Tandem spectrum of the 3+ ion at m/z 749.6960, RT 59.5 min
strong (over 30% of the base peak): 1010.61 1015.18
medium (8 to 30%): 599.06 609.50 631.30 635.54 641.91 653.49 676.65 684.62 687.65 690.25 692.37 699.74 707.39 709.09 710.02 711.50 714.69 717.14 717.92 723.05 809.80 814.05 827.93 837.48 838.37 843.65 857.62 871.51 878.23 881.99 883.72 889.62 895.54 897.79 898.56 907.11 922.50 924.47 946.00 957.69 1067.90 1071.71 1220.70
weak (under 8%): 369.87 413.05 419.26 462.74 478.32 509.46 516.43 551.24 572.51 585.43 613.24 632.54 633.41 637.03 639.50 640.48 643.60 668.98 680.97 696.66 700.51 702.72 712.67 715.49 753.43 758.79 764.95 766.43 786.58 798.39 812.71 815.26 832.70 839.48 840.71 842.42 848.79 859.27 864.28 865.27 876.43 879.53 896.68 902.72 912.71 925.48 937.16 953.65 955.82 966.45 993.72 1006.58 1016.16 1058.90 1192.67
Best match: AVHAVPYVSPGM[Oxidation]GMNVSVTDLS
Confidence: highly likely, 85%
Other contenders: AVHAVPYVSPGMGM[Oxidation]NVSVTDLS, less likely, 10%
The fragments leave the site open.
Mods: oxidation on M12
Monoisotopic mass: 2246.0711 Da
Error: -2.2 ppm
Intensity explained: 26%
Cleavages seen: 11 of 21
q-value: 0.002
Observed mass: 2246.066 Da
Annotated peaks (top candidate): 478.32 [b5], 641.91 [b13++], 707.39 [b14++], 814.05 [b16++], 837.48 [b8], 838.37 [b8 isotope], 857.62 [b17++], 907.11 [b18++], 924.47 [b9], 925.48 [b9 isotope], 957.69 [b19++], 1015.18 [b20++], 1071.71 [b21++]

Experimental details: Species listed for the study: Mus musculus and Rattus norvegicus. Recorded for this sample: method: Orbitrap Elite, nanoLC-MS/MS, CID top-10, positive; genotype: wild type; treatment: affinity purification with anti-GluA1-4 antibody mix. Proteins were subjected to digestion with trypsin. Dissociation method: CID. Fragments were measured at unit resolution, so match them within 0.5 m/z.